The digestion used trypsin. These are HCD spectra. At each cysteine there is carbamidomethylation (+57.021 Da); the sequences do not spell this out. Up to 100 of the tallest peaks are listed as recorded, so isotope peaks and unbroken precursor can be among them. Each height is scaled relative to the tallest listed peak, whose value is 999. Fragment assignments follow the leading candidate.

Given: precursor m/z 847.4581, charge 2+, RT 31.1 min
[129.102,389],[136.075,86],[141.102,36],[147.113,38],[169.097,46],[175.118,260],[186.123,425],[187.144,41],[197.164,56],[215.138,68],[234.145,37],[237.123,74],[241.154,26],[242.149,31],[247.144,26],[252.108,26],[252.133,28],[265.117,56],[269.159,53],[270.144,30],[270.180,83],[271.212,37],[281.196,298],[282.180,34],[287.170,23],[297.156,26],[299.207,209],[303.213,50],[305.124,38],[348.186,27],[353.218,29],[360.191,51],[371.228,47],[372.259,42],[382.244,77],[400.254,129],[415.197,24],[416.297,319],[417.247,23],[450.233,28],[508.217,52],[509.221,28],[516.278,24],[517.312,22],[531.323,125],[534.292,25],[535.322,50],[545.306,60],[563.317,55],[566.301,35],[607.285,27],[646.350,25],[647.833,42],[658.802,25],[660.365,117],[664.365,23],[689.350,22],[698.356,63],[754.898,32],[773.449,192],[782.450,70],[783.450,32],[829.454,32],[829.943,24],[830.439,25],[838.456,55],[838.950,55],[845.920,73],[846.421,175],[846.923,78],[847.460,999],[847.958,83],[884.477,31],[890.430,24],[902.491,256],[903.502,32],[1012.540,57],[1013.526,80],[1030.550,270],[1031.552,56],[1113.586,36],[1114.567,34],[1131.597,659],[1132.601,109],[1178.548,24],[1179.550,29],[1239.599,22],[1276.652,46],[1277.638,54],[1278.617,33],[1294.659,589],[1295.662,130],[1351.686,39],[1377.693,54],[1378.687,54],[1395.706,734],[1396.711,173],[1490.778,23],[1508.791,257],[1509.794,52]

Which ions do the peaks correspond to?
847.460 [precursor++], 1395.706 [y_11+], 1131.597 [y_9+], 1294.659 [y_10+], 186.123 [b_2+], 416.297 [y_3+], 281.196 [b_3-H2O+], 1030.550 [y_8+], 175.118 [y_1+], 1508.791 [y_12+], 902.491 [y_7+], 299.207 [b_3+], 773.449 [y_6+], 1396.711 [y_11+ 13C], 1295.662 [y_10+ 13C], 400.254 [b_4+], 531.323 [y_4+], 660.365 [y_5+], 1132.601 [y_9+ 13C], 136.075 [imm. Y], 847.958 [precursor++ 13C], 1013.526 [y_8-NH3+], 382.244 [b_4-H2O+], 237.123 [int TY-CO], 215.138 [int LT], 698.356 [y_11++], 545.306 [b_5-H2O+], 1012.540 [y_8-H2O+], 1031.552 [y_8+ 13C], 265.117 [int TY], 838.950 [precursor-H2O++ 13C], 563.317 [b_5+], 838.456 [precursor-H2O++], 1277.638 [y_10-NH3+], 1378.687 [y_11-NH3+], 1377.693 [y_11-H2O+], 1509.794 [y_12+ 13C], 535.322 [a_5+], 303.213 [y_2+], 1276.652 [y_10-H2O+], 169.097 [b_2-NH3+], 647.833 [y_10++], 372.259 [a_4+], 187.144 [int LT-CO], 271.212 [a_3+], 1113.586 [y_9-H2O+], 566.301 [y_9++], 1114.567 [y_9-NH3+], 282.180 [b_3-NH3+], 1278.617 [b_11+], 903.502 [y_7+ 13C], 754.898 [y_12++], 884.477 [y_7-H2O+], 646.350 [b_6-H2O+], 664.365 [b_6+], 1490.778 [y_12-H2O+], 689.350 [y_11-H2O++]

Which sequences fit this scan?
GKLTYTQQ[+0.9840]LEDLKR
ID confidence: confident

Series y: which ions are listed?
y1, y2, y3, y4, y5, y6, y7, y8, y9, y10, y11 and y12.